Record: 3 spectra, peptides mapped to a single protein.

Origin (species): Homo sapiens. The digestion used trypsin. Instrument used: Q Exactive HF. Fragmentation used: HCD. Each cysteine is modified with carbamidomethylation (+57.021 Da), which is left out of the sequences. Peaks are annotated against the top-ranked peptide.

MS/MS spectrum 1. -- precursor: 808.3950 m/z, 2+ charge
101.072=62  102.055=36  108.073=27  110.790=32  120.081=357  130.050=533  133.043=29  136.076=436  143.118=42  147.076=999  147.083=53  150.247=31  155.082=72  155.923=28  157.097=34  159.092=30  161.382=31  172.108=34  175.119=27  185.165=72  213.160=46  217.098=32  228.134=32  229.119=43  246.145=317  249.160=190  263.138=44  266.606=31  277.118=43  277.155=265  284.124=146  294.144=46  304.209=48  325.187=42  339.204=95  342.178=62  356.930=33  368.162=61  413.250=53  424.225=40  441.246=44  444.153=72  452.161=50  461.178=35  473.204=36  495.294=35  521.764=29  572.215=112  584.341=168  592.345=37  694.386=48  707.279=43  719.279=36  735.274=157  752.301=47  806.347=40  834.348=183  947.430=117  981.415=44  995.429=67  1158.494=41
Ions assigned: 147.076 [y1], 130.050 [y1-NH3], 136.076 [imm. Y], 120.081 [imm. F], 246.145 [y2], 277.155 [b2], 249.160 [a2], 735.274 [int. PGECQY], 284.124 [int. PGE], 572.215 [int. PGECQ], 185.165 [int. VL-CO], 444.153 [int. PGEC], 155.082 [int. PG], 995.429 [b8], 101.072 [imm. Q], 452.161 [int. CQY], 213.160 [int. VL], 263.138 [int. YV], 229.119 [y2-NH3], 1158.494 [b9], 424.225 [b3], 102.055 [imm. E], 228.134 [y2-H2O], 133.043 [imm. C(cam)]
Top candidate: YLFPGECQYVLVQ, 99%

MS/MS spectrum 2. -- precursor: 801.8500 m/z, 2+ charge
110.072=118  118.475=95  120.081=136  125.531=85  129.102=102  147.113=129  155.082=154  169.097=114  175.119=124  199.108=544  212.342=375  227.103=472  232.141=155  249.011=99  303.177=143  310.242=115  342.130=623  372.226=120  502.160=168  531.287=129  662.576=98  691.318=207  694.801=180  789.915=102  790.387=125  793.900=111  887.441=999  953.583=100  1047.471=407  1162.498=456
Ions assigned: 887.441 [y8], 342.130 [int. DPE], 199.108 [int. PE-CO], 227.103 [int. PE], 1162.498 [y10], 1047.471 [y9], 691.318 [y6], 694.801 [y12^2], 502.160 [int. PEDC], 232.141 [y2], 303.177 [y3], 531.287 [y5], 790.387 [y7], 175.119 [y1]
Top candidate: VDPEDCPVCEVAGR, 99%

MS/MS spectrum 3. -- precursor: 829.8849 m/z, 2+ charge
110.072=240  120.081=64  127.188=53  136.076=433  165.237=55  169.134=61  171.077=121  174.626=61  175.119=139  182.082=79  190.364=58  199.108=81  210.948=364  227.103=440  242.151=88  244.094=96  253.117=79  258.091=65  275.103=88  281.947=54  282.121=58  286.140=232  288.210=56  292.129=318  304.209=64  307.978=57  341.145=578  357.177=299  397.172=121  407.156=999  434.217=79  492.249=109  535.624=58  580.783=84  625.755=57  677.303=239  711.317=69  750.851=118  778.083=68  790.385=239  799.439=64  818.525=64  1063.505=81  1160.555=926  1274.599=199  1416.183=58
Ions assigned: 1160.555 [y9], 341.145 [int. PEN], 357.177 [int. INE], 790.385 [y6], 677.303 [y5], 1274.599 [y10], 175.119 [y1], 750.851 [y12^2], 580.783 [y9^2], 1063.505 [y8], 434.217 [y3], 711.317 [int. PENPCL]
Top candidate: ASPENPCLINECVR, 99%

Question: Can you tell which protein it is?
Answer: von Willebrand factor (VWF, P04275).